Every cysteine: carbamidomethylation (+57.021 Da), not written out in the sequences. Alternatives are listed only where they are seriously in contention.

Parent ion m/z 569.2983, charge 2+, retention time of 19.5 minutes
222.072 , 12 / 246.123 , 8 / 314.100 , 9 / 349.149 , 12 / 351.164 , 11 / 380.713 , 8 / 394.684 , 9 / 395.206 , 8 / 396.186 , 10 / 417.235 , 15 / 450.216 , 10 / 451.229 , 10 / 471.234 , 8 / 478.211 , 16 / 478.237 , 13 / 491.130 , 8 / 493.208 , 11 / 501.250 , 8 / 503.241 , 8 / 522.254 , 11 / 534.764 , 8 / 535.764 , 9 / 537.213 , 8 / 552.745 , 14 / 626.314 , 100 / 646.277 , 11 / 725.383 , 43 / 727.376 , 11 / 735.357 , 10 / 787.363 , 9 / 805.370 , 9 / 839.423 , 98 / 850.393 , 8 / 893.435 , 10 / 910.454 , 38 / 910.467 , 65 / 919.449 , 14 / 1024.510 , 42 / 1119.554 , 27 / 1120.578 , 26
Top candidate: LNANVSQYTK, probability 0.99
Chemical formula: C49H80N14O17
Monoisotopic mass: 1136.5826 Da
Matched intensity: 52%
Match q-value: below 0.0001
Protein: ABC transporter, periplasmic substrate-binding protein (BruAb2_0510, Q578K5)
Location: 196-205
Organism: Brucella abortus
Matched peaks: 395.21 [b4-H2O] | 396.19 [b4-NH3] | 522.25 [y4-NH3] | 626.31 [y5] | 725.38 [y6] | 727.38 [b7] | 839.42 [y7] | 893.44 [y8-NH3] | 910.47 [y8] | 1024.51 [y9]

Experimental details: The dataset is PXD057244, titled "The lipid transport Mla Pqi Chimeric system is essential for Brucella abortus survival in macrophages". The sample derives from Brucella abortus. Sample conditions: material: cell lysate; extract: Strep-tag affinity pull-down of MpcA (MagStrep XT beads). The peptides result from digestion with trypsin. For these measurements the instrument was timsTOF Pro.